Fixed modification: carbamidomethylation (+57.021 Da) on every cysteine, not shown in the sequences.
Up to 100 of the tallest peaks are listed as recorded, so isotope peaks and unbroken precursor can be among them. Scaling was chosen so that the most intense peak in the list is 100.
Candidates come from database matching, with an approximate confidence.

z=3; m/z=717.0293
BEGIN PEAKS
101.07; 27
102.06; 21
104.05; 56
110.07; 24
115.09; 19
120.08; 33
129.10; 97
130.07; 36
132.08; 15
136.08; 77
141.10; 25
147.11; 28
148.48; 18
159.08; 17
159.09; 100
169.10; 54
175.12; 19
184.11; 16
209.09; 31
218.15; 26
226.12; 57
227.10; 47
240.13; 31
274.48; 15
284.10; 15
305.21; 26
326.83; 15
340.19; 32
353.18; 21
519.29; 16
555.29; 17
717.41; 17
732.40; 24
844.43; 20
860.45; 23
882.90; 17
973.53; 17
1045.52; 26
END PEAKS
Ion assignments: y1 +K = 147.11, y2 +A = 218.15, y7 = 732.40, y8 +Q = 860.45, y9 +L = 973.53, b8 = 1045.52, y1-H2O = 129.10, b2-NH3 = 226.12, PEI internal = 340.19, immonium Q = 101.07, immonium E = 102.06, immonium M = 104.05, immonium Y = 136.08, immonium W = 159.09
Sequence: NKPEIYWNMLQTAENVAK [90%]
Chemical formula: C96H149N25O29S; Calculated monoisotopic mass: 2148.0674 Da; Error: -0.6 ppm; Matched intensity: 52%; Bonds covered: 6 of 17; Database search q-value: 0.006; Protein match: Acetyl-CoA C-acyltransferase (H16_A1528, Q0KBG1); Precursor neutral mass: 2148.066 Da; Stretches of unproven order: N1-N8, T12-V16

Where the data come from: Species of origin: Cupriavidus necator H16. Sample details: strain: Re2058/pCB113 (derived from H16); material: promoter pull-down eluate from crude protein extract; medium: mineral salts medium with canola oil and urea; treatment: promoter DNA pull-down. Peptides were produced with trypsin as the protease. Spectra from Q Exactive HF. Fragment m/z values are singly charged equivalents where a charge could be assigned, and as recorded otherwise.